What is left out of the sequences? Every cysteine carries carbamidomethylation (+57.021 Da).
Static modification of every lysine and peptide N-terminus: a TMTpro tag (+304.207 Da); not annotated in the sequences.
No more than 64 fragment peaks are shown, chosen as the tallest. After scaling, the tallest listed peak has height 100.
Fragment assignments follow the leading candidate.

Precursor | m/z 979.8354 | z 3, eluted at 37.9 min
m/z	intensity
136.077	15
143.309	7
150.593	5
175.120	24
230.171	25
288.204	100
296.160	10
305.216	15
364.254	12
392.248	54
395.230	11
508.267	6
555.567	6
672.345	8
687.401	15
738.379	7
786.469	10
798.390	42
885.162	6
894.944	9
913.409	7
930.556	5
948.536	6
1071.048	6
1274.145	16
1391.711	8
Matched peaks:
- 136.077: imm(Y)
- 175.120: y1
- 288.204: y2
- 296.160: int. PPT
- 305.216: cleaved tag
- 364.254: a1
- 392.248: b1
- 395.230: int. PPTV
- 687.401: b4
- 786.469: b5
- 798.390: y6
- 913.409: y7
- 948.536: b12^2+
Candidate: SPPTVYNSPTDKEDYMTDLR
Reliability: 0.90
PTMs: only the fixed ones; Theoretical neutral mass: 2936.4723 Da; Error: +4.1 ppm; Cleavages seen: 8 of 19; Protein match: Transmembrane protein 209 (Tmem209, Q8BRG8); Organism: Mus musculus; Order not shown by the fragments: P2-T4, Y6-K12, Y15-D18

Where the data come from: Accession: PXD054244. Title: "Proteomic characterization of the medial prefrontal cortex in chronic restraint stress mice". Organism(s): Mus musculus. Proteins were subjected to digestion with trypsin. Instrument used: Orbitrap Fusion Lumos.